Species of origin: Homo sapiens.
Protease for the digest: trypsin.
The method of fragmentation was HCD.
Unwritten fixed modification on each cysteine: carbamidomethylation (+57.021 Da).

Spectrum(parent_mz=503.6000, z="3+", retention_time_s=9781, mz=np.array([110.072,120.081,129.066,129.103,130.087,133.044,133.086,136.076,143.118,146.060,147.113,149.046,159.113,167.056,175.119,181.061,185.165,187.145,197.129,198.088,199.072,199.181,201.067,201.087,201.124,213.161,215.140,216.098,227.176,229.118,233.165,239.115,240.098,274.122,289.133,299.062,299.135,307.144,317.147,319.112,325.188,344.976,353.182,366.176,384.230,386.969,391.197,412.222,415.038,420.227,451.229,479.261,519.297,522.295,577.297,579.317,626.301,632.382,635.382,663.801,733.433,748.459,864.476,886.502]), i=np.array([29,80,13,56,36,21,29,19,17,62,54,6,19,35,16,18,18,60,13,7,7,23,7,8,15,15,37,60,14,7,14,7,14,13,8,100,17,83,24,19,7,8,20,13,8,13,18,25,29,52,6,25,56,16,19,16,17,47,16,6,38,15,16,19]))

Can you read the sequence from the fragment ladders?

For precursor m/z 503.6000 and charge 3+: neutral mass 1507.778 Da.

y ladder from the C-terminus, baseline water + proton = 19.018:
y1 147.113: +128.095 = K
y2 307.144: +160.031 = C(+57.02)
y3 420.227: +113.083 = L/I
y4 519.297: +99.070 = V
y5 632.382: +113.085 = L/I
y6 733.433: +101.051 = T
y7 864.476: +131.043 = M
Difference between MH+ and the last y ion: 644.31 = an unassigned stretch

Here is the b series, read from the N-terminus and starting from a proton (1.007):
b2 216.098: +215.091 = a gap that fits N + T, or Q + S (order open)
b3 317.147: +101.049 = T

b 317.147 plus y 864.476 differs from the neutral mass plus two protons by 328.17 = an unassigned stretch

Partial sequence: <215.091>T<328.17>MTLVLCK. L = Leu or Ile.

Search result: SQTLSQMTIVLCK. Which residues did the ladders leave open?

SQ weighs 215.091, for the gap of 215.091.
LSQ weighs 328.175, for the gap of 328.17.
Its calculated mass is 1507.774 Da, and the precursor gives 1507.778.

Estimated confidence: almost certain
Peak labels: 147.113 [y1+], 307.144 [y2+], 420.227 [y3+], 519.297 [y4+], 632.382 [y5+], 733.433 [y6+], 864.476 [y7+], 216.098 [b2+], 317.147 [b3+], 129.103 [y1-H2O+], 130.087 [y1-NH3+], 289.133 [y2-H2O+], 198.088 [b2-H2O+], 199.072 [b2-NH3+], 299.135 [b3-H2O+], 412.222 [b4-H2O+], 133.044 [Imm-C(cam)]